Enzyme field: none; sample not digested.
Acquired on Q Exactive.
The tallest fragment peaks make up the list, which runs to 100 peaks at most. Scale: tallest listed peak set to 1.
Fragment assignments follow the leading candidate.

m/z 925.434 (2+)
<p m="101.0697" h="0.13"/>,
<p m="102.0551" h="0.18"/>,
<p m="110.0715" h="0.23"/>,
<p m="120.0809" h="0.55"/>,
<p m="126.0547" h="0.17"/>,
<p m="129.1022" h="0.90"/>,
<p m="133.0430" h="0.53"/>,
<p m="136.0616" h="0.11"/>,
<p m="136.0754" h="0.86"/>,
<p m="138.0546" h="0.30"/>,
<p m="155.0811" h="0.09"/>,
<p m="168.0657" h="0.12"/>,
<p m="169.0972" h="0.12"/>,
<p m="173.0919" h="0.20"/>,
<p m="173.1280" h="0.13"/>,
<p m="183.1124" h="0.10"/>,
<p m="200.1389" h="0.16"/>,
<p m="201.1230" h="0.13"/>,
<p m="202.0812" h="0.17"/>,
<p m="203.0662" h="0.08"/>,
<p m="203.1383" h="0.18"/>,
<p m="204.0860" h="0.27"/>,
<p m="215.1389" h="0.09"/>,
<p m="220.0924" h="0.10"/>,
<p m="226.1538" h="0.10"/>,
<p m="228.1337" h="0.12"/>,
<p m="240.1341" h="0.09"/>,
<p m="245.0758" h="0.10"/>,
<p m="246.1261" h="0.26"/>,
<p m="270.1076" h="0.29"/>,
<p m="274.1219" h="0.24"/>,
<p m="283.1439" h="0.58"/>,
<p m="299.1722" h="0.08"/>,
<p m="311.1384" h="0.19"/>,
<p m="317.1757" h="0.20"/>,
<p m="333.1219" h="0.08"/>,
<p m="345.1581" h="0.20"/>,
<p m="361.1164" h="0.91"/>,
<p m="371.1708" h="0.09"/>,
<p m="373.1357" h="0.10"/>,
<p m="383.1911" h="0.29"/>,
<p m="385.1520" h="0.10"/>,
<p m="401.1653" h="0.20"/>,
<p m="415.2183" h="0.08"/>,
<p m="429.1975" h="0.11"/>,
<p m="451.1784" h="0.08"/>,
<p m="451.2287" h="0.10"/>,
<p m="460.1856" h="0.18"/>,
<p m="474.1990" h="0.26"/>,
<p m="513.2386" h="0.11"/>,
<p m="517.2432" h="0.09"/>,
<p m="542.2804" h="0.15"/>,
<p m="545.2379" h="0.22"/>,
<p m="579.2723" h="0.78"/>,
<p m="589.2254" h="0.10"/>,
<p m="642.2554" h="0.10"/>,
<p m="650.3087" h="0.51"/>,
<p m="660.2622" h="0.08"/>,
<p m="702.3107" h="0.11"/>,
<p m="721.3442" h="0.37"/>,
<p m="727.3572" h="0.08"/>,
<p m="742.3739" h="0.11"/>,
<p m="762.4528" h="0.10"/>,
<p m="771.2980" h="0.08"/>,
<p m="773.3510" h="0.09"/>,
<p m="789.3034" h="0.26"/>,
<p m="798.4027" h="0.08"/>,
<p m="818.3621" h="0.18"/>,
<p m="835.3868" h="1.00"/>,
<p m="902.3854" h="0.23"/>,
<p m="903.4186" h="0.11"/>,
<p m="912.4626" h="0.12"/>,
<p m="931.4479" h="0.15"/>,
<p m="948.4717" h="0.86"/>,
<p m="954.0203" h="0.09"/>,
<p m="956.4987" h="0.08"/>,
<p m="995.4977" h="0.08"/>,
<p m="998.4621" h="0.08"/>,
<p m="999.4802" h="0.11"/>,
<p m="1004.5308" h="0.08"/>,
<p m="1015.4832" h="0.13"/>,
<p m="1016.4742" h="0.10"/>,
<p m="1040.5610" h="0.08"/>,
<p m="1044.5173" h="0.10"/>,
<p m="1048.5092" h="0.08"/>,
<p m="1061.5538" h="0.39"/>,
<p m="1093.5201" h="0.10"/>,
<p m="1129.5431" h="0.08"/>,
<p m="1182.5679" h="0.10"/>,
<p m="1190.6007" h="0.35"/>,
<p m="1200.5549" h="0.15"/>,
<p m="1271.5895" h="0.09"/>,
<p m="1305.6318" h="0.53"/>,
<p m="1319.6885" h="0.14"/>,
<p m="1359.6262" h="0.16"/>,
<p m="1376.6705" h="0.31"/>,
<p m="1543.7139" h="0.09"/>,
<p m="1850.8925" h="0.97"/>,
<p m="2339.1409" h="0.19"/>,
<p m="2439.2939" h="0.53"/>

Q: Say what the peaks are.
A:
mz,ion
220.0924,y2
451.1784,y5
579.2723,y6
650.3087,y7
721.3442,y8
835.3868,y9
948.4717,y10
1061.5538,y11
1190.6007,y12
1305.6318,y13
1376.6705,y14
361.1164,b3
474.1990,b4
545.2379,b5
660.2622,b6
789.3034,b7
902.3854,b8
1015.4832,b9
1200.5549,b11
1271.5895,b12
202.0812,y2-H2O
203.0662,y2-NH3
818.3621,y9-NH3
931.4479,y10-NH3
1044.5173,y11-NH3
1359.6262,y14-NH3
642.2554,b6-H2O
771.2980,b7-H2O
173.0919,a2
333.1219,a3
517.2432,a5
200.1389,AK internal
228.1337,IN internal
245.0758,DE internal
246.1261,C[+57.0215]L-CO internal
274.1219,C[+57.0215]L internal
299.1722,INA internal
345.1581,C[+57.0215]LA internal
429.1975,LADE internal
460.1856,C[+57.0215]LAD internal
102.0551,immonium E
133.0430,immonium C(cam)

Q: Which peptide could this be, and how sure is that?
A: AEC[+57.0215]LADELINAAKGSSNS
Certainty: 0.99
Close rivals: none

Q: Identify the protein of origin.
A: Small ribosomal subunit protein uS7 (Rps5, P97461), residues 170 to 187.